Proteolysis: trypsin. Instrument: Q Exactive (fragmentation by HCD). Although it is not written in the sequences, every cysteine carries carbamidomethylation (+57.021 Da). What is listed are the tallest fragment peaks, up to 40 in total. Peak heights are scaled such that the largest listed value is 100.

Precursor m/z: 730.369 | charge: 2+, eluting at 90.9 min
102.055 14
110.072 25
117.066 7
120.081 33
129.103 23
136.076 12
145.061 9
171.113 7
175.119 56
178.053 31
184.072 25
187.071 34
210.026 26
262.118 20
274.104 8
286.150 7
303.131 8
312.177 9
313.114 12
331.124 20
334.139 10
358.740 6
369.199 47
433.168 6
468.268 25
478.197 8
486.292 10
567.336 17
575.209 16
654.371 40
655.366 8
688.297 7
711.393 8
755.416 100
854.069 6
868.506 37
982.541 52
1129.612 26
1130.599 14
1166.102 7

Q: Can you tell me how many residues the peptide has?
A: Peptide length = 14 residues.

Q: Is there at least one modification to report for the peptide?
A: No, none to report.

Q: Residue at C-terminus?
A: Arginine [R].

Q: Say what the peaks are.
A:
175.119	y1+
312.177	y2+
369.199	y3+
468.268	y4+
567.336	y5+
654.371	y6+
755.416	y7+
868.506	y8+
982.541	y9+
1129.612	y10+
145.061	b2+
331.124	b4+
478.197	b5+
184.072	b3-H2O+
313.114	b4-H2O+
575.209	b6-NH3+
688.297	b7-NH3+
117.066	a2+
303.131	a4+
187.071	int. GE
262.118	int. FN
274.104	int. SGE
334.139	int. GEF
102.055	immonium E
110.072	immonium H
120.081	immonium F

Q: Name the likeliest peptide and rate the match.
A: GSGEFNLTSVVGHR (confident)

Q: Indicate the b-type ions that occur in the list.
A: b2, b4 and b5.

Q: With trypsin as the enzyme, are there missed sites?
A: Count: 0.

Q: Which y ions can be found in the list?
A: y1, y2, y3, y4, y5, y6, y7, y8, y9 and y10.

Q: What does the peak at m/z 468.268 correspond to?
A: The signal at m/z 468.268 corresponds to y4+, namely the last 4 residues (VGHR), charge 1+.